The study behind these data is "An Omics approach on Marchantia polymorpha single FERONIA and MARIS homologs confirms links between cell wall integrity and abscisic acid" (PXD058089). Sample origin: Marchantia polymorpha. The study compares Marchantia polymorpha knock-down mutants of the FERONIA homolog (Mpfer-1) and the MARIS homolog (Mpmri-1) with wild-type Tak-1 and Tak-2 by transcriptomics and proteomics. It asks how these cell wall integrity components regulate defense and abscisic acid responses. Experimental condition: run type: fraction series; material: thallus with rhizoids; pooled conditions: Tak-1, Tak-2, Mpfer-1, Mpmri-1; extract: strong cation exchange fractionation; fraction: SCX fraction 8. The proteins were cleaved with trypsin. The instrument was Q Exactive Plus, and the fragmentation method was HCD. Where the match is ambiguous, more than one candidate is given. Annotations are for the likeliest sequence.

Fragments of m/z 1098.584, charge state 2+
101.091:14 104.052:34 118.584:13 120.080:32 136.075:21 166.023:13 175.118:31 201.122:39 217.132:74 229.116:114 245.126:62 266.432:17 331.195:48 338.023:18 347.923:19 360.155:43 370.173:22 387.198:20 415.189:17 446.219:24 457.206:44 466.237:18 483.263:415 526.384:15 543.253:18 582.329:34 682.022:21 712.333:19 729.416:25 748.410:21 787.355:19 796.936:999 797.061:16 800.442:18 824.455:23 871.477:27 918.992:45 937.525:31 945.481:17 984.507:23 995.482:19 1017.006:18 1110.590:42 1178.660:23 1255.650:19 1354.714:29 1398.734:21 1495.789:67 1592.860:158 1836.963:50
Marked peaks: y1 (175.118), y4 (483.263), y5 (582.329), y7 (824.455), y13++ (748.410), y14 (1592.860), y14++ (796.936), y16 (1836.963), y16++ (918.992), y17++ (984.507), b2 (229.116), b3 (360.155), b4 (457.206), y4-NH3 (466.237), a2 (201.122), PF-CO internal (217.132), PF internal (245.126), PPGYQ internal (543.253), immonium M (104.052), immonium F (120.080), immonium Y (136.075)
Rank 1: DLMPFPPGYQLLELVPPNR
Probability: 99%
Runners-up: none
Chemical formula: C103H158N24O27S; Calculated mass: 2195.1449 Da; Cleavages seen: 9 of 18; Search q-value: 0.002; Measured neutral mass: 2195.153 Da; Order not shown by the fragments: D1-L2, P7-L12, E13-L14, P16-N18
Likely also present: VLSNDNPNWGYNAATGVYEDLMAAGIIDPSK, 3+, precursor 1099.19. Ions: y3 (331.195), y4 (446.219), y8 (800.442), y9 (871.477)